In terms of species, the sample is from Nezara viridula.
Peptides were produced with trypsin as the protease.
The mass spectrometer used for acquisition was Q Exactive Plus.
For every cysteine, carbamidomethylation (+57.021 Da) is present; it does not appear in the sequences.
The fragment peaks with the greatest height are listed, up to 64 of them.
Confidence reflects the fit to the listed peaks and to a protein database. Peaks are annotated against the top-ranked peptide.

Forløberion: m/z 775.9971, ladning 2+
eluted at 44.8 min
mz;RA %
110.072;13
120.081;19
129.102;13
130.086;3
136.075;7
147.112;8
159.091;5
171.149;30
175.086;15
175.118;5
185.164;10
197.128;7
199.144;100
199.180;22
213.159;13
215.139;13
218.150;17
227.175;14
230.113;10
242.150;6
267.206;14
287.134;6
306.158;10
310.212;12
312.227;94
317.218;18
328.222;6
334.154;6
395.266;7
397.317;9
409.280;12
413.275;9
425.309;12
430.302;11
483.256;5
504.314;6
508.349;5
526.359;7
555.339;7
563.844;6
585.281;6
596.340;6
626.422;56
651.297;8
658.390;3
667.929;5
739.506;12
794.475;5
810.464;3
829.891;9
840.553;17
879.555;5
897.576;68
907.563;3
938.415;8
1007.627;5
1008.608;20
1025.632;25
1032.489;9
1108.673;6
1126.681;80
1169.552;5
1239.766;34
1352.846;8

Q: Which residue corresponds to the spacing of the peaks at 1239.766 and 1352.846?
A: With a residue mass of 113.084, leucine or isoleucine (L/I) matches the gap of 113.080.

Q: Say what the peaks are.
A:
199.144  b2
312.227  b3
1126.681  y11
897.576  y9
626.422  y6
1239.766  y12
171.149  a2
1025.632  y10
199.180  int(II-CO)
1008.608  y10-NH3
317.218  y3
218.150  y2
840.553  y8
227.175  int(II)
215.139  int(IT)
129.102  y1-H2O
213.159  int(VI)
310.212  int(LPV)
739.506  y7
425.309  b4
409.280  int(PVIV)
430.302  y4
185.164  int(VI-CO)
230.113  int(TQ)
413.275  y4-NH3
397.317  a4
1352.846  y13
147.112  y1
197.128  int(PV)
526.359  b5
287.134  int(TQG)
504.314  y10-H2O++
1108.673  y11-H2O
328.222  int(IIT)
563.844  y11++
1007.627  y10-H2O
794.475  b8-H2O
508.349  b5-H2O
667.929  y13-H2O++
130.086  y1-NH3
907.563  b9-H2O

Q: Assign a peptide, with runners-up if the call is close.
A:
1) VVIITQGTLPVIVAK, 99%

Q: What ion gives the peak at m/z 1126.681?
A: m/z 1126.681 is labelled y11, which refers to the last 11 residues (TQGTLPVIVAK), charge 1+.